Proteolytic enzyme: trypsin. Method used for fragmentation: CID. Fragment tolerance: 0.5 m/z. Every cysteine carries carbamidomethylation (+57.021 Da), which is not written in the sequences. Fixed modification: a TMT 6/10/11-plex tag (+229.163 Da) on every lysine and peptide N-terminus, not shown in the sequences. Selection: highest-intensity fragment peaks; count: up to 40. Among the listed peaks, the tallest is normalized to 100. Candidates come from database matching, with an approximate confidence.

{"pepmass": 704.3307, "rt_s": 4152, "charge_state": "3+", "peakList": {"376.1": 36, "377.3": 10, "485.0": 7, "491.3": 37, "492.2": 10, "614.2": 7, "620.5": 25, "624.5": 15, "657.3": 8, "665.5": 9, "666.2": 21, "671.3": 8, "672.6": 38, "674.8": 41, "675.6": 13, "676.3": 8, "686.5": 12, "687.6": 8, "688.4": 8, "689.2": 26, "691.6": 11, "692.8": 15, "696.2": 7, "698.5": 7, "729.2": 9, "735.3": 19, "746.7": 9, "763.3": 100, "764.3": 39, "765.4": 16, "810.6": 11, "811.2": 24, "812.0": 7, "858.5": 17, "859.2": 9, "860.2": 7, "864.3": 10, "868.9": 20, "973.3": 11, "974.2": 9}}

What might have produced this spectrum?
MDSSLPEEEEDEDK
Chance of being right: 99%

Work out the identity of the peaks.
[(376.1, "y1"), (491.3, "y2"), (735.3, "y4"), (864.3, "y5"), (674.8, "y9²⁺"), (763.3, "b5"), (624.5, "b9²⁺"), (698.5, "p-H2O³⁺"), (492.2, "y2 isotope"), (764.3, "b5 isotope")]

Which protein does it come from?
Membrane-associated guanylate kinase, WW and PDZ domain-containing protein 3 (MAGI3, Q5TCQ9, Homo sapiens), residues 232 to 245 (shared; other genes: 1).

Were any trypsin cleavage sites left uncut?
Missed sites: 0.

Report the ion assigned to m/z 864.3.
For m/z 864.3, the assignment is y5: the last 5 residues (EDEDK), charge 1+.